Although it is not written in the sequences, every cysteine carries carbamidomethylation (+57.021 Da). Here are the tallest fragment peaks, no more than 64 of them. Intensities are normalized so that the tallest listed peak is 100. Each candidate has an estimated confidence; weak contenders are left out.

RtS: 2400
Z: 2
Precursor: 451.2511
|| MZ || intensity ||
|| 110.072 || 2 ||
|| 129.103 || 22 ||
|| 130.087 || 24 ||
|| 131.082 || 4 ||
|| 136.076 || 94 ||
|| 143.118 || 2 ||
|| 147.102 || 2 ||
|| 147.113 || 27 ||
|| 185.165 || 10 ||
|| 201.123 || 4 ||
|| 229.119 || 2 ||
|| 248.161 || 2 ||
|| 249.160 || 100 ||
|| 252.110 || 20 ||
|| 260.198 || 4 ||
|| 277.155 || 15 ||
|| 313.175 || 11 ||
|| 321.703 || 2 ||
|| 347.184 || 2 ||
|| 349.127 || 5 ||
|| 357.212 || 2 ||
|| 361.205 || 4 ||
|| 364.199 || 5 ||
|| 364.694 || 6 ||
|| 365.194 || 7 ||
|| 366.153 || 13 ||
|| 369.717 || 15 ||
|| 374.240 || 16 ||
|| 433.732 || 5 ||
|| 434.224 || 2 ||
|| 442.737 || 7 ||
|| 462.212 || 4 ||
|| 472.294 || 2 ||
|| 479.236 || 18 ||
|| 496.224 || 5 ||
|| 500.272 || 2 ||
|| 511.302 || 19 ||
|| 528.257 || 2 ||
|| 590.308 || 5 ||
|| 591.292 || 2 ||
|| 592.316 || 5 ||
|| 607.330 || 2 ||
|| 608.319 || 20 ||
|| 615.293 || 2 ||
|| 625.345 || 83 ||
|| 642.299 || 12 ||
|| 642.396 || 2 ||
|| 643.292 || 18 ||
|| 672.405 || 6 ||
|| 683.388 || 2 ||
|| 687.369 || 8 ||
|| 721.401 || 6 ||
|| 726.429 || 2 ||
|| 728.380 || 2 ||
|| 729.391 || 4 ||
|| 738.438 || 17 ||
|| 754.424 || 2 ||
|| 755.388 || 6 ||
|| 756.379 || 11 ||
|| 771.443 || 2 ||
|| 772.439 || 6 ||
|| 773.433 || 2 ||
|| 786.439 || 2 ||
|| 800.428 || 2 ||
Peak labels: 147.113 y1, 260.198 y2, 374.240 y3, 511.302 y4, 625.345 y5, 313.175 y5²⁺, 738.438 y6, 369.717 y6²⁺, 277.155 b2, 528.257 b4, 642.299 b5, 755.388 b6, 129.103 y1-H2O, 130.087 y1-NH3, 357.212 y3-NH3, 608.319 y5-NH3, 721.401 y6-NH3, 361.205 y6-NH3²⁺, 249.160 a2, 442.737 precursor-NH3²⁺, 252.110 int(NH), 365.194 int(INH), 366.153 int(NHN), 479.236 int(INHN), 110.072 imm H, 136.076 imm Y
Suggested sequence: YINHNIK (99%)
Chemical formula: C41H64N12O11
Monoisotopic mass: 900.4818 Da
Precursor error: +6.5 ppm
Bond coverage: 6 of 6
Species: Homo sapiens
Stretches of unproven order: none

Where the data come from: Sampled organism(s): Homo sapiens. Fragmented using HCD.